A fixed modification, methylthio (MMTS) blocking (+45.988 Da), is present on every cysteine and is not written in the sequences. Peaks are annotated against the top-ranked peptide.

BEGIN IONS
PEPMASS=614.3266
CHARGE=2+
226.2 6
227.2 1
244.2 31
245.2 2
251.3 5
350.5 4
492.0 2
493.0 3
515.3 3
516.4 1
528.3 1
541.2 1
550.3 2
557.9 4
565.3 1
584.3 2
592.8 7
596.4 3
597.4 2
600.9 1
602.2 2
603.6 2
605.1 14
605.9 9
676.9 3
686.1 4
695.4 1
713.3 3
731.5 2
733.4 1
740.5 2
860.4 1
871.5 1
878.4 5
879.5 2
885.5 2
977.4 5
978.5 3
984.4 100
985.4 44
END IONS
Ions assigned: 244.2: y2+ +PK; 515.3: y4+ +RD; 878.4: y7+ +FSE; 977.4: y8+ +V; 557.9: y9++ +H; 251.3: b2+ +IH; 984.4: b8+; 226.2: y2-H2O+; 605.1: parent-H2O++; 516.4: y4+ isotope; 879.5: y7+ isotope; 978.5: y8+ isotope; 985.4: b8+ isotope
Proposed peptide: IHVFSERDPK (confidence 0.99)
Mods: none
Elemental formula: C55H86N16O16
Mass error: -1.7 ppm
Explained intensity: 77%
Bonds covered: 5 of 9

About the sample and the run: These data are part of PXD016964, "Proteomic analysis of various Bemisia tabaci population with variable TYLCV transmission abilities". Derived from Bemisia tabaci. Adults ground in liquid nitrogen, TCA-acetone precipitation, urea solubilisation, DTT reduction, MMTS blocking, trypsin digestion, SPE desalting; nanoLC C18 on LTQ Orbitrap Velos, top-10 DDA, triplicate injections with blanks. Protein cleavage by trypsin. The spectra were recorded on LTQ Orbitrap Velos. The fragment scans are low resolution (about ±0.5 m/z).